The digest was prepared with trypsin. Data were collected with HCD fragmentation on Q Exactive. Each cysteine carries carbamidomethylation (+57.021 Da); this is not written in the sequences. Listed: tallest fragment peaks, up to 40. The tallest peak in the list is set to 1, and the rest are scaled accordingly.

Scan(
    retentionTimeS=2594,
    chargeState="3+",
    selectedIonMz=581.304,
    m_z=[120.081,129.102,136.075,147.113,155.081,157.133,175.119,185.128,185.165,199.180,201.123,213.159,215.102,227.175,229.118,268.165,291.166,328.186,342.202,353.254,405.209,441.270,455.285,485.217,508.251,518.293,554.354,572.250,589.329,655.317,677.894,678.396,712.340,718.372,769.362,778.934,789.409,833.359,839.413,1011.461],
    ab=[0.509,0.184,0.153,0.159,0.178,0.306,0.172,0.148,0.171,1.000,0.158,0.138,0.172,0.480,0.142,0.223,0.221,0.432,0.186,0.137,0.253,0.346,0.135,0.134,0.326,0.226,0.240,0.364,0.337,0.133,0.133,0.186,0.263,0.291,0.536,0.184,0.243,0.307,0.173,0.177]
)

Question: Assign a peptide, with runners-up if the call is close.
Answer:
#1 LIVDLINQGGFSYM[Oxidation]R - 0.99

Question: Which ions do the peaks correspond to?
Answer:
  120.081 Imm-F
  136.075 Imm-Y
  175.119 y1
  199.180 a2
  227.175 b2
  328.186 int(IVD)
  342.202 int(DLI)
  441.270 b4
  485.217 y3
  508.251 y4-CH4SO
  554.354 b5
  572.250 y4
  655.317 y5-CH4SO
  712.340 y6-CH4SO
  769.362 y7-CH4SO
  833.359 y7
  1011.461 y9-CH4SO

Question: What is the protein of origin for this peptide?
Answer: Ketol-acid reductoisomerase (NADP(+)) (ilvC, A3DIE1, Acetivibrio thermocellus), residues 234 to 248.